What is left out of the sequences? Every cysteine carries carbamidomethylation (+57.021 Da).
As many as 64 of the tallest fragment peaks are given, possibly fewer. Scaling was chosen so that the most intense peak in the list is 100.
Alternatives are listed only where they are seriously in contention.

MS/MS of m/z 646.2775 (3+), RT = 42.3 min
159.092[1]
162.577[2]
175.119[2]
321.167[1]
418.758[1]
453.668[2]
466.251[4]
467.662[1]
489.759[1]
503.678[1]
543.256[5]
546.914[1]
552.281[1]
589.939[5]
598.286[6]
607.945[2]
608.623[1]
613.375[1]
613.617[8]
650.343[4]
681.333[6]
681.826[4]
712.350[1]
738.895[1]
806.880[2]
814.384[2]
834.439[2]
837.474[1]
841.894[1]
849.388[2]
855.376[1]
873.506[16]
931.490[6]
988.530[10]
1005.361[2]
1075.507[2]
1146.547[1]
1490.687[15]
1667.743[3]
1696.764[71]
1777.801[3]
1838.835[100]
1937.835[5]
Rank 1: AAS[Phospho]HEEEDDGWTVVRR
Chance of being right: 99%
Modifications: phosphorylation on S3
Elemental formula: C77H118N25O32P
Precursor mass error: -0.3 ppm
Explained intensity: 44%
Backbone bonds with an ion: 7 of 15
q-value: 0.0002
Order taken from the database: A1-S3, G10-R15
Annotation:
- y1 +R, 175.119
- y7, 873.506
- y8 +D, 988.530
- y9++ +D, 552.281
- y11++ +EE, 681.333
- y12 +E, 1490.687
- y13++ +H, 814.384
- y13+++, 543.256
- y5-NH3, 613.375
- y14-H3PO4, 1696.764
- parent-H3PO4+++, 613.617
- immonium W, 159.092

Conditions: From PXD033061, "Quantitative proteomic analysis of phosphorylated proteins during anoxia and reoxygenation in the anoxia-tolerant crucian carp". Origin (species): Carassius carassius. The sample: material: brain; extract: phosphopeptides (TiO2 enrichment). Proteins were cut into peptides with trypsin. Note that the instrument was Q Exactive.